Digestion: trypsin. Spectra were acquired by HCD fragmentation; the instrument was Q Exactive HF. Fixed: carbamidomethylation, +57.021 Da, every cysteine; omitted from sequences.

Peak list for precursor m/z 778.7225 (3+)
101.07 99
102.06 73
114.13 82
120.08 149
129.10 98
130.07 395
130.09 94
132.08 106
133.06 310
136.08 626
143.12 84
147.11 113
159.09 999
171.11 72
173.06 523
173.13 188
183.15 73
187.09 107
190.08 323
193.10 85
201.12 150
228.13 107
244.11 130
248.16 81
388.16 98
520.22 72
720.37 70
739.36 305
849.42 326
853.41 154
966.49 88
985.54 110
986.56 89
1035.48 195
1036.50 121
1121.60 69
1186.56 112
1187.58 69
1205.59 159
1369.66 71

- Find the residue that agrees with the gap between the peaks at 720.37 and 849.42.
  With a residue mass of 129.04, glutamate (E) matches the gap of 129.05.

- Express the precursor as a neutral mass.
  2333.146 Da = 3 × (m/z − 1.00728).

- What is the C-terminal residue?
  Lysine, symbol K.

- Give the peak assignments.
  147.11 y1+ +K, 248.16 y2+ +T, 739.36 y7+, 853.41 y8+ +N, 966.49 y9+ +I, 1186.56 y11+ +GY, 720.37 b7+, 849.42 b8+ +E, 1035.48 b9+ +W, 1205.59 b11+ +IG, 129.10 y1-H2O+, 130.09 y1-NH3+, 1187.58 b11-H2O+, 143.12 int(GL-CO), 171.11 int(GL), 228.13 int(IN), 101.07 imm. Q, 102.06 imm. E, 136.08 imm. Y, 159.09 imm. W

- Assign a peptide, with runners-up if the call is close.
  1. [-17.0265]-QRPGQGLEWIGYINPSSGYTK (almost certain)

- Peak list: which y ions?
  y1, y2, y7, y8, y9 and y11.